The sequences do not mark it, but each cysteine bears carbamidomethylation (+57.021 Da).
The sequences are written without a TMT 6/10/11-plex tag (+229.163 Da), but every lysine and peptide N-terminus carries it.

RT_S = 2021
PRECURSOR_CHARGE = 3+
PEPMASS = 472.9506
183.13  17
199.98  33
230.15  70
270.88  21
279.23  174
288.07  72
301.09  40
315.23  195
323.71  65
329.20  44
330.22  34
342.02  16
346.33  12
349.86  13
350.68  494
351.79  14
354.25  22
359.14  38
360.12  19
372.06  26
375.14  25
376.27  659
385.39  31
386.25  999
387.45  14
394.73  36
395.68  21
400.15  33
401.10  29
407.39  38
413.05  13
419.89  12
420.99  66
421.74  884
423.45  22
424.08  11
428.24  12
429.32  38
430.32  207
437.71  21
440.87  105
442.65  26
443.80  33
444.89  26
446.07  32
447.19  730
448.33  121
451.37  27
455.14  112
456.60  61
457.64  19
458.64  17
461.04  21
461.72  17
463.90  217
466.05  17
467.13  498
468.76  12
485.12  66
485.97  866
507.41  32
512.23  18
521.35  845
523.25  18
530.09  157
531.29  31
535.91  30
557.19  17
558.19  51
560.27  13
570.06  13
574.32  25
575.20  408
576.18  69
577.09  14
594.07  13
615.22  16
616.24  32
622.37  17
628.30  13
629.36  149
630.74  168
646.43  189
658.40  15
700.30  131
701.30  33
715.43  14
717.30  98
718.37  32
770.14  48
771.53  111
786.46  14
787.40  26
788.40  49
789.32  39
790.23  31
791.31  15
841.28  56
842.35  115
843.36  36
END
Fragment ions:
  376.27 y1
  447.19 y2
  575.20 y3
  646.43 y4
  323.71 y4^2+
  717.30 y5
  788.40 y6
  394.73 y6^2+
  530.09 b2
  629.36 b3
  700.30 b4
  350.68 b4^2+
  386.25 b5^2+
  842.35 b6
  421.74 b6^2+
  485.97 b7^2+
  521.35 b8^2+
  430.32 y2-NH3
  315.23 b3^2+ or y4-NH3^2+
  771.53 b5 or y6-NH3
  467.13 prec-H2O^3+
  448.33 y2 13C
  576.18 y3 13C
  701.30 b4 13C
  718.37 y5 13C
  843.36 b6 13C
Ranking: {"YHVAAAQAK": 0.99}
Modified residues: only the fixed ones | Elemental formula: C59[13C]8H107N15[15N]2O16 | Intensity explained: 76% | Cleavages seen: 7 of 8 | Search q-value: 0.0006 | Organism: Mus musculus | Neutral mass: 1415.830 Da

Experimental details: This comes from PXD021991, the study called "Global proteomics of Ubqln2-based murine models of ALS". Organisms in this study: Homo sapiens and Mus musculus. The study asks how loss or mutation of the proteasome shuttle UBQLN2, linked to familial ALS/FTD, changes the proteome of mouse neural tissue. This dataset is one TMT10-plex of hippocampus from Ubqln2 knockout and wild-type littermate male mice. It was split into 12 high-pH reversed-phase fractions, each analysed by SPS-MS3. Recorded for this sample: material: hippocampus; tmt channels: Ubqln2 knockout and wild type littermates mixed; method: TMT10-plex SPS-MS3, Orbitrap Fusion; fraction: 11. The peptides result from digestion with trypsin. The method of fragmentation was CID. Expect fragment mass errors of up to 0.5 m/z.